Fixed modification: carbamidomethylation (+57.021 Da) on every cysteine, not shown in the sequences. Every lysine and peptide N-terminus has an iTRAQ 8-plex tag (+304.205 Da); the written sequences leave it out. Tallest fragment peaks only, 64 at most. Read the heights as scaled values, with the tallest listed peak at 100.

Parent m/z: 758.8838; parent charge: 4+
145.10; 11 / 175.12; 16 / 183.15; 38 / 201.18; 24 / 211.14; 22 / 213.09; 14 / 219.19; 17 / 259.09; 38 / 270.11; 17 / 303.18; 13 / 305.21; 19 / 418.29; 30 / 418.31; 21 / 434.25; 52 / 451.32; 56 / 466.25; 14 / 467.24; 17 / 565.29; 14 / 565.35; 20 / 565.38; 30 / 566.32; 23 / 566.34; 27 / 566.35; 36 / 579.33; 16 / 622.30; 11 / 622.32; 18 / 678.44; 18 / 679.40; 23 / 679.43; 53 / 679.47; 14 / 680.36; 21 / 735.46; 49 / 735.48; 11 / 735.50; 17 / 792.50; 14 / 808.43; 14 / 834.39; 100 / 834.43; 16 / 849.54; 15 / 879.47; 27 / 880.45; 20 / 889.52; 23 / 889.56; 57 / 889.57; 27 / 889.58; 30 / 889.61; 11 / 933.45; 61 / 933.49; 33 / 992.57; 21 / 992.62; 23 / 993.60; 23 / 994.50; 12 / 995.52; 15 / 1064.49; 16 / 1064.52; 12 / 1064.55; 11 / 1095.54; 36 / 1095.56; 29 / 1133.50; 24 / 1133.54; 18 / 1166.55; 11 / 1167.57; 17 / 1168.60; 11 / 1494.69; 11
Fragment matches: y1 = 451.32, y2 = 566.34, y3 = 679.43, y4 = 792.50, y5 = 889.57, b1 = 434.25, b2 = 565.29, b3 = 622.32, b5 = 834.39, b6 = 933.45, b7 = 1064.52, b11 = 1494.69, b8-H2O = 1133.54, int GPD = 270.11, cleaved tag = 305.21
Suggested sequence: EMGPDVMSVEDFMNSGLPLLDK (90%)
Mods: only the fixed ones
Molecular formula: C118[13C]14H214N30[15N]2O42S3
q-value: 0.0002
Neutral mass: 3031.506 Da
Residues whose order the peaks leave open: P4-D5, S8-D11, F12-L17
Another precursor seems to contribute: LFIGLSGLATDAQTLYQR [z=3] - b3 = 678.44, b4 = 735.46, y6 = 808.43, y8 = 994.50, y9 = 1095.54

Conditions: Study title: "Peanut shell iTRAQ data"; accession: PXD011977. The sample material stems from Arachis hypogaea. Conditions of this sample: run type: fraction series; material: shell; extract: high-pH reversed-phase peptide fraction; itraq channels: mixed treatment conditions. Digestion was done with trypsin. Source instrument: TripleTOF 5600.